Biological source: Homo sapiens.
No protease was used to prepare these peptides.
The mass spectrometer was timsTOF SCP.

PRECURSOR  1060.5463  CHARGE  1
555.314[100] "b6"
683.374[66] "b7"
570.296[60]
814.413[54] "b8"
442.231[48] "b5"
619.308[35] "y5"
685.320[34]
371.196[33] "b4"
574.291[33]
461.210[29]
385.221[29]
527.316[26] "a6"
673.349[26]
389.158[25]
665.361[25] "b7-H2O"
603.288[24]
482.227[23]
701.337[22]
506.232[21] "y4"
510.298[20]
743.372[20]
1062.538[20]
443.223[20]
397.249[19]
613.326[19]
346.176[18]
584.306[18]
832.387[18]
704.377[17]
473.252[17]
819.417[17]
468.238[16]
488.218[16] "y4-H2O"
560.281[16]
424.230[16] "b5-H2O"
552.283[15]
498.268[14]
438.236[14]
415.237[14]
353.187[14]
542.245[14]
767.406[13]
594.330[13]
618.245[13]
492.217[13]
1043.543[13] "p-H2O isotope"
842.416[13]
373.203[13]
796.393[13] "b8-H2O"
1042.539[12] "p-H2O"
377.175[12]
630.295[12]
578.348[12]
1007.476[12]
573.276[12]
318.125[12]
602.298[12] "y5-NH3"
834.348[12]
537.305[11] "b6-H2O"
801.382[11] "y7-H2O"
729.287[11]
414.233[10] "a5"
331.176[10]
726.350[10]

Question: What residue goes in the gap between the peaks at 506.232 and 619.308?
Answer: Taking the difference yields 113.076, in agreement with leucine or isoleucine (L/I), residue mass 113.084.

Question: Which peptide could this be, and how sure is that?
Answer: GLAEALQMEV
Reliability: 0.99

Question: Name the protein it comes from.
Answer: 3-ketodihydrosphingosine reductase (KDSR, Q06136), residues 195 to 204.

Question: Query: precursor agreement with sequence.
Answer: Error in ppm: +11.3 (calculated m/z 1060.5343).